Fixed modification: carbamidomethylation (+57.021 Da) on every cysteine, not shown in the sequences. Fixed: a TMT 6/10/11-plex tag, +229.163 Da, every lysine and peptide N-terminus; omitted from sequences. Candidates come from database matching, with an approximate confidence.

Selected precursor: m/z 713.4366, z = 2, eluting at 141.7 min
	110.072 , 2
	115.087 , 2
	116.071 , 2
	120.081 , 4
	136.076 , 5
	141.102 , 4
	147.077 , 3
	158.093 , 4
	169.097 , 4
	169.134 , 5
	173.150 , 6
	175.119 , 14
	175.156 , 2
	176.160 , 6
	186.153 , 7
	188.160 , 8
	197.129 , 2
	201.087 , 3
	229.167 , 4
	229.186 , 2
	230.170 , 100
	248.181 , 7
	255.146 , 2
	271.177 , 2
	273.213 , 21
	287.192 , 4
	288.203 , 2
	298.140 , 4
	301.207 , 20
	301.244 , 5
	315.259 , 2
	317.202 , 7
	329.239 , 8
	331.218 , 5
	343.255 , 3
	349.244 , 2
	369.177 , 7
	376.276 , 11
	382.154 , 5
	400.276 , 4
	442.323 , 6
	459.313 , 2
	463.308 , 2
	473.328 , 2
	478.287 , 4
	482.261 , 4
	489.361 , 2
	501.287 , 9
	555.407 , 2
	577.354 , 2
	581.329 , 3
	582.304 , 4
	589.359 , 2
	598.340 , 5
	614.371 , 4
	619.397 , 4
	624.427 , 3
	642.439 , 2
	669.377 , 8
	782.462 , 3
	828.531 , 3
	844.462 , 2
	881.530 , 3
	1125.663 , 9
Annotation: {"175.12": "y1 +R", "288.20": "y2 +I", "828.53": "y8", "1125.66": "y11 +PAE", "301.21": "b1 +A", "598.34": "b4 +PAE", "669.38": "b5 +A", "782.46": "b6 +I", "881.53": "b7 +V", "158.09": "y1-NH3", "271.18": "y2-NH3", "273.21": "a1", "298.14": "internal PAE", "369.18": "internal PAEA", "482.26": "internal PAEAI", "581.33": "internal PAEAIV", "230.17": "tag ion"}
Best candidate: APAEAIVVGTIR (confident, 99%)
PTMs: only the fixed ones
Molecular formula: C61[13C]4H113N16[15N]O18
Precursor error: +2.3 ppm
Cleavages seen: 7 of 11

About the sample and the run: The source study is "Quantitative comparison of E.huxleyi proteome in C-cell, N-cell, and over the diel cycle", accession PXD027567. Sample: Emiliania huxleyi. The protein sample was treated with trypsin for digestion. Fragmentation was carried out by HCD, with Q Exactive HF as the instrument.